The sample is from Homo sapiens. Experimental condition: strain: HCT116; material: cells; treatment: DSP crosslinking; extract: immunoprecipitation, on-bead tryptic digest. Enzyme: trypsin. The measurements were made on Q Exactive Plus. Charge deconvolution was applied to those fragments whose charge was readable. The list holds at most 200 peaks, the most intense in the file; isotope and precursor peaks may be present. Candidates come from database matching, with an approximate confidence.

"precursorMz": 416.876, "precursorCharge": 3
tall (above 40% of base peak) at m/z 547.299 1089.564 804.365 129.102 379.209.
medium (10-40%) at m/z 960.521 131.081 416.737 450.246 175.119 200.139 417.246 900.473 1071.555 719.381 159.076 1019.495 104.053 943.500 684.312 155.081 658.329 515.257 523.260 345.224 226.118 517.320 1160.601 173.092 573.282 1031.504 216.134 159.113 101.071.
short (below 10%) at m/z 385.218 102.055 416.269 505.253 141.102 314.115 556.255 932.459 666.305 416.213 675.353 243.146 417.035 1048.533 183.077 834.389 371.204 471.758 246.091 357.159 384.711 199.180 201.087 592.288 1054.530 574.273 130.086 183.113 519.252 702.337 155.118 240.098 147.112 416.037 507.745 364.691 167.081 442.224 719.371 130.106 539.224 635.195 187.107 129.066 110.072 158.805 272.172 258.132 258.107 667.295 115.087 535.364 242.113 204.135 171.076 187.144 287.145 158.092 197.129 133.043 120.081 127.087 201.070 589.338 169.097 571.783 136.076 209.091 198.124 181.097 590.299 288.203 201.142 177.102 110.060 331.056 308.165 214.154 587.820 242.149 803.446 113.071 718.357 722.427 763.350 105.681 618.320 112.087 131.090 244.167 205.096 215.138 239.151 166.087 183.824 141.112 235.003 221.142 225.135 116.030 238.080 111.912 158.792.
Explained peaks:
y5: 547.299
y3: 379.209
y4: 450.246
y1: 175.119
y8-NH3: 900.473
immonium M: 104.053
b6-H2O: 684.312
y6-NH3: 658.329
internal PAG: 226.118
a2: 173.092
y9-NH3: 1031.504
immonium Q: 101.071
a1: 102.055
b3-H2O: 314.115
b5-H2O: 556.255
y6: 675.353
y9: 1048.533
b2-H2O: 183.077
internal NKQ: 371.204
b2: 201.087
y1-NH3: 158.092
immonium F: 120.081
y7: 803.446
immonium R-NH3: 112.087
Best candidate: EAMNKQPAGFR
Reliability: high
Mods: none | Elemental formula: C53H85N17O16S | Matched intensity: 31% | Cleavages seen: 7 of 10 | From protein: Intermembrane lipid transfer protein VPS13A (VPS13A, Q96RL7)